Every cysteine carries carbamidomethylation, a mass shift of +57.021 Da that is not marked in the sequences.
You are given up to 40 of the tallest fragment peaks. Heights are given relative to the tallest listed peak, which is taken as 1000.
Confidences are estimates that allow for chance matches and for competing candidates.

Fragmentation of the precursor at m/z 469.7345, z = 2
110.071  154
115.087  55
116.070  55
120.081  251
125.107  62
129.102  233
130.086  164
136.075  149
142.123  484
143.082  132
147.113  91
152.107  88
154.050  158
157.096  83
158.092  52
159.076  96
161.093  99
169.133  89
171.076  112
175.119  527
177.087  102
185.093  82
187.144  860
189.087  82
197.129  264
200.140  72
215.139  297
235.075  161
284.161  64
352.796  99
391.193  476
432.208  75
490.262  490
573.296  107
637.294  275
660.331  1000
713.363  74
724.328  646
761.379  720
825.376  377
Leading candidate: ITSM[+15.9949]VSER [confident]
Mods: oxidation on M4
Formula: C37H67N11O15S
Precursor mass error: +0.6 ppm
Explained intensity: 70%
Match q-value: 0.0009
From protein: Isoleucine--tRNA ligase (ileS, Q5N1G1)
Position in protein: 453-460
Observed mass: 937.454 Da
Order taken from the database: S6-E7
Fragment ions: 175.119 = y1, 391.193 = y3, 490.262 = y4, 637.294 = y5, 724.328 = y6, 825.376 = y7, 215.139 = b2, 158.092 = y1-NH3, 573.296 = y5-CH4SO, 660.331 = y6-CH4SO, 761.379 = y7-CH4SO, 197.129 = b2-H2O, 284.161 = b3-H2O, 187.144 = a2, 161.093 = internal TS-CO, 171.076 = internal TS-H2O, 189.087 = internal TS, 235.075 = internal SM[+15.9949]

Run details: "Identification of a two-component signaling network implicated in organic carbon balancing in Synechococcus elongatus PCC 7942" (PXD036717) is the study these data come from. The sample comes from Synechococcus elongatus PCC 7942 = FACHB-805. Experimental condition: strain: PCC 7942; material: cells; genotype: sucrose export strain (CscB-SPS); extract: streptavidin-enriched biotinylated proteins; comparison: ManS-APEX2 bait versus parent strain without fusion. Protein digestion was performed with trypsin. Recorded on Q Exactive. Charge deconvolution was applied to those fragments whose charge was readable.